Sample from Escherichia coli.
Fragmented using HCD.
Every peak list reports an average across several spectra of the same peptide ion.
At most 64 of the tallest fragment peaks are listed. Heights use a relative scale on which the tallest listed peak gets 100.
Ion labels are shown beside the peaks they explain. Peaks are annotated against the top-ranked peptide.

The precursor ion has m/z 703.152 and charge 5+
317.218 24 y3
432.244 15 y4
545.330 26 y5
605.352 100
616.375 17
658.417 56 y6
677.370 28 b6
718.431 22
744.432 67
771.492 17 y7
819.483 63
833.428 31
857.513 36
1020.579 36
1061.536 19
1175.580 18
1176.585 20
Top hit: HQVALQVAMAEHLIEC[Carbamidomethyl]DDHDTAQQIIIDGLK (60%); alternatively none of these (40%)